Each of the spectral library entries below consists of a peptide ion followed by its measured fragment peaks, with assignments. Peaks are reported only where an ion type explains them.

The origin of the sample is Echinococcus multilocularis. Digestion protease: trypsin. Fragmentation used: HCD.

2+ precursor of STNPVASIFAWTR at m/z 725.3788
120.081 | 32 [F immonium]
159.092 | 30 [W immonium]
161.093 | 12 [a2]
171.077 | 28 [b2-H2O]
175.119 | 37 [y1]
189.088 | 9 [b2]
268.164 | 18 [internal PVA]
276.167 | 10 [y2]
285.119 | 14 [b3-H2O]
303.132 | 8 [b3]
311.172 | 10 [internal NPV]
355.197 | 7 [internal PVAS]
371.230 | 5 [internal VASI]
383.155 | 8 [b4-NH3]
400.183 | 6 [b4]
462.250 | 11 [y3]
533.281 | 20 [y4]
574.311 | 7 [y10(2+)]
680.353 | 49 [y5]
793.438 | 25 [y6]
880.470 | 65 [y7]
951.504 | 100 [y8]
1147.626 | 83 [y10]
Est. probability: 0.99

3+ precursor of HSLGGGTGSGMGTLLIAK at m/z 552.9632
129.102 | 100 [y1-H2O]
130.087 | 16 [y1-NH3]
147.113 | 23 [y1]
200.139 | 7 [y2-H2O]
201.124 | 4 [y2-NH3]
218.150 | 23 [y2]
225.099 | 18 [b2]
254.150 | 15 [internal GTL-H2O]
272.159 | 11 [internal GTL]
296.646 | 19 [b7-H2O(2+)]
305.651 | 4 [b7(2+)]
325.154 | 8 [b8-H2O(2+)]
328.224 | 4 [internal TLL]
331.234 | 17 [y3]
338.182 | 3 [b3]
368.671 | 8 [b9-H2O(2+)]
385.244 | 15 [internal GTLL]
395.206 | 6 [b4]
397.184 | 4 [b10-H2O(2+)]
444.319 | 13 [y4]
452.226 | 8 [b5]
491.234 | 5 [b6-H2O]
509.247 | 17 [b6]
592.284 | 8 [b7-H2O]
610.299 | 8 [b7]
649.307 | 7 [b8-H2O]
658.453 | 6 [y6]
667.314 | 11 [b8]
697.460 | 5 [y7-H2O]
715.470 | 40 [y7]
726.358 | 3 [a9]
754.345 | 4 [b9]
783.375 | 5 [a10]
793.359 | 16 [b10-H2O]
811.369 | 22 [b10]
903.532 | 8 [y9]
Est. probability: 0.99

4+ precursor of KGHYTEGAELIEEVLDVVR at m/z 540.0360
158.093 | 5 [y1-NH3]
171.150 | 3 [internal VV-CO]
175.119 | 44 [y1]
185.165 | 15 [internal VL-CO]
187.108 | 7 [internal DV-CO]
199.145 | 3 [internal VV]
199.181 | 7 [internal LI-CO]
201.087 | 4 [internal AE]
201.124 | 13 [internal EV-CO]
203.104 | 3 [internal TE-CO]
213.088 | 3 [internal TE-H2O]
213.160 | 7 [internal VL]
215.104 | 5 [internal DV]
215.140 | 7 [internal EL-CO]
227.175 | 3 [internal LI]
229.118 | 12 [internal EV]
231.097 | 4 [internal TE]
241.082 | 17 [internal EE-H2O]
243.133 | 12 [internal EL]
257.161 | 15 [y2-NH3]
259.093 | 17 [internal EE]
274.188 | 15 [y2]
301.187 | 2 [y5(2+)]
305.170 | 2 [b3-H2O]
323.181 | 4 [b3]
328.187 | 9 [internal VLD]
356.228 | 4 [y3-NH3]
372.178 | 3 [internal IEE]
373.257 | 62 [y3]
422.702 | 12 [b8(2+)]
468.228 | 2 [b4-H2O]
471.257 | 4 [y4-NH3]
478.219 | 2 [b9-H2O(2+)]
478.715 | 3 [b9-NH3(2+)]
486.245 | 6 [b4]
487.221 | 34 [b9(2+)]
488.284 | 100 [y4]
534.760 | 3 [b10-H2O(2+)]
543.764 | 36 [b10(2+)]
587.299 | 3 [b5]
600.305 | 7 [b11(2+)]
601.369 | 88 [y5]
664.827 | 6 [b12(2+)]
700.439 | 28 [y6]
716.338 | 6 [b6]
773.352 | 3 [b7]
811.464 | 7 [y7-H2O]
826.378 | 2 [b8-H2O]
829.480 | 22 [y7]
844.392 | 17 [b8]
940.503 | 6 [y8-H2O]
955.418 | 6 [b9-H2O]
958.528 | 19 [y8]
973.438 | 61 [b9]
1058.528 | 5 [a10]
1068.522 | 4 [b10-H2O]
1086.520 | 51 [b10]
1199.616 | 9 [b11]
Est. probability: 0.99

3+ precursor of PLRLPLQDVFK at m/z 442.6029
101.071 | 12 [Q immonium]
112.087 | 3 [R-NH3 immonium]
120.081 | 100 [F immonium]
129.102 | 49 [y1-H2O]
130.086 | 37 [y1-NH3]
147.113 | 43 [y1]
175.119 | 11 [b3-H2O(2+)]
183.149 | 20 [a2]
184.127 | 5 [b3(2+)]
187.107 | 7 [internal DV-CO]
211.144 | 7 [b2]
215.103 | 2 [internal DV]
240.668 | 17 [b4(2+)]
242.151 | 3 [internal LQ]
244.093 | 9 [internal QD]
270.193 | 5 [internal LR]
276.171 | 5 [y2-H2O]
289.195 | 23 [b5(2+)]
294.181 | 33 [y2]
343.161 | 8 [internal QDV]
345.737 | 6 [b6(2+)]
350.219 | 3 [b3-NH3]
357.177 | 3 [internal LQD]
367.245 | 21 [b3]
383.277 | 3 [internal LRL]
393.251 | 10 [y3]
409.766 | 3 [b7(2+)]
452.335 | 9 [a4]
454.229 | 4 [internal PLQD]
458.766 | 2 [b8-NH3(2+)]
467.283 | 17 [b8(2+)]
480.330 | 36 [b4]
508.273 | 8 [y4]
558.332 | 3 [y9(2+)]
614.874 | 12 [y10(2+)]
618.324 | 3 [y5-H2O]
619.311 | 9 [y5-NH3]
636.337 | 7 [y5]
662.472 | 10 [a6]
690.464 | 14 [b6]
749.413 | 3 [y6]
846.471 | 2 [y7]
933.551 | 17 [b8]
1032.625 | 2 [b9]
Est. probability: 0.99